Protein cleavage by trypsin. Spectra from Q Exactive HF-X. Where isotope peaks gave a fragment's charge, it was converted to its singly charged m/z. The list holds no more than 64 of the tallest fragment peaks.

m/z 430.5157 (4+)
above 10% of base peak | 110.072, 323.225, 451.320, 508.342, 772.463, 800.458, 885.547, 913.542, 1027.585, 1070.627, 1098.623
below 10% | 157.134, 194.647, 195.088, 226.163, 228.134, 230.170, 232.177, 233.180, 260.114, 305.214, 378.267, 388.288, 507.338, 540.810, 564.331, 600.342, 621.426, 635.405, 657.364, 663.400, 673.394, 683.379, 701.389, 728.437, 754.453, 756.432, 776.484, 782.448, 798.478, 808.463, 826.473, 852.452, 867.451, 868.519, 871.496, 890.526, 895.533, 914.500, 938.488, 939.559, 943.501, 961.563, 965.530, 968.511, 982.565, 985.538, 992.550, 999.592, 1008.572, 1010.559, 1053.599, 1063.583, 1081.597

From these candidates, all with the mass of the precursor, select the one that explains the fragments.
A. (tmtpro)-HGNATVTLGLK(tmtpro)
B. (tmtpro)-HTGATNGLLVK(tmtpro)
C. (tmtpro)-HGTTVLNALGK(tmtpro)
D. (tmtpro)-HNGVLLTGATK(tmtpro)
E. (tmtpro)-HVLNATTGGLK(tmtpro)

Result: C, (tmtpro)-HGTTVLNALGK(tmtpro). Compare the matched b and y ions: 5 for A, 4 for B, 10 for C, 2 for D and 4 for E.

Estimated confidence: 99%
Peak annotations: 451.32 y1, 226.16 y1²⁺, 508.34 y2, 621.43 y3, 600.34 b3, 701.39 b4, 800.46 b5, 913.54 b6, 1027.59 b7, 1098.62 b8, 683.38 b4-H2O, 782.45 b5-H2O, 895.53 b6-H2O, 1010.56 b7-NH3, 1081.60 b8-NH3, 540.81 b8-H2O²⁺, 673.39 a4, 772.46 a5, 885.55 a6, 999.59 a7, 1070.63 a8, 228.13 internal-LN, 110.07 immonium H, 305.21 cleaved tag